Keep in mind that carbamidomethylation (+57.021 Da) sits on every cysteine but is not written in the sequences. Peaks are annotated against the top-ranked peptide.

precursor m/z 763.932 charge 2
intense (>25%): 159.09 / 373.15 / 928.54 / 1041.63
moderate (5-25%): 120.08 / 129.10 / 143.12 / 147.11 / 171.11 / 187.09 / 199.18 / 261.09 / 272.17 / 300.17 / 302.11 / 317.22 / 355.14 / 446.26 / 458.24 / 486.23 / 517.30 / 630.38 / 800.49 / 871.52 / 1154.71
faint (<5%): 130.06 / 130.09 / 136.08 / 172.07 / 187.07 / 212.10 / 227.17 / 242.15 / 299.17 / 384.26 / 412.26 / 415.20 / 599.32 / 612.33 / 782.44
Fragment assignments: [(147.11, "y1 +K"), (317.22, "y3 +GI"), (446.26, "y4 +E"), (517.30, "y5 +A"), (630.38, "y6 +L"), (800.49, "y8 +GL"), (871.52, "y9 +A"), (928.54, "y10 +G"), (1041.63, "y11 +I"), (1154.71, "y12 +L"), (187.07, "b2 +AD"), (373.15, "b3 +W"), (486.23, "b4 +L"), (599.32, "b5 +I"), (129.10, "y1-H2O"), (130.09, "y1-NH3"), (355.14, "b3-H2O"), (458.24, "a4"), (143.12, "IG-CO internal"), (171.11, "IG internal"), (199.18, "LI-CO internal"), (227.17, "LI internal"), (242.15, "IGA internal"), (272.17, "WL-CO internal"), (299.17, "IGAG internal"), (300.17, "WL internal"), (302.11, "DW internal"), (415.20, "DWL internal"), (159.09, "immonium W")]
Interpretation: ADWLIGAGLLAEGIK (confidence 0.99)
Modifications: none | Chemical formula: C71H115N17O20 | Calculated mass: 1525.8504 Da | Bonds covered: 11 of 14 | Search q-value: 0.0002 | Measured neutral mass: 1525.849 Da | Residues the ladder does not order: A1-D2, G8-L9, G13-I14

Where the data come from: Digestion: trypsin. Fragment spectra were generated by HCD and measured on Q Exactive HF.